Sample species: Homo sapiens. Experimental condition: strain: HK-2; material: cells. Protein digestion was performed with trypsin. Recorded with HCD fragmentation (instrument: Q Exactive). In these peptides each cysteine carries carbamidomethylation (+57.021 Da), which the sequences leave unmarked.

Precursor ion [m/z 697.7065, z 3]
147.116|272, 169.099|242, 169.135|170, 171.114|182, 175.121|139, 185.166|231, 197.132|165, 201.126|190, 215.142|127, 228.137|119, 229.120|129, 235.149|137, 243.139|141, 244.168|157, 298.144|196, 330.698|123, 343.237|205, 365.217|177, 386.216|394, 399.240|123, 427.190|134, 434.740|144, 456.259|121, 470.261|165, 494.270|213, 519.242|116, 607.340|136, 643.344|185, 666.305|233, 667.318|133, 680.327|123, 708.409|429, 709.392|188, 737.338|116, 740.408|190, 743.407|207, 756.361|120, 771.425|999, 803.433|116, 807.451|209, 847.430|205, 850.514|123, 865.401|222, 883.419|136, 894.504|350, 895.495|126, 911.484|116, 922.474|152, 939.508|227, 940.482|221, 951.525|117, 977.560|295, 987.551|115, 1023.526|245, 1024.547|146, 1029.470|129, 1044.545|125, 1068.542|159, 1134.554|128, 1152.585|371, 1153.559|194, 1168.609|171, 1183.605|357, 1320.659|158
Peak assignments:
b(6) 771.425
b(6)^2 386.216
y(10) 1152.585
y(8) 894.504
y(9) 1023.526
b(8) 939.508
y(4) 494.270
y(7) 807.451
y(2)-NH3 201.126
b(5) 643.344
y(3) 365.217
b(8)^2 470.261
b(9) 1068.542
y(12) 1320.659
b(8)-NH3 922.474
b(7)^2 434.740
y(5) 607.340
y(10)-H2O 1134.554
a(2) 215.142
b(3) 399.240
Best match: LERPFQPAEESVTLEFAK - 99%
Precursor error: +14.0 ppm | Matched intensity: 39% | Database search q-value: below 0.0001 | Neutral mass: 2090.098 Da | Residues whose order the peaks leave open: L1-R3, P4-F5, V12-T13, F16-K18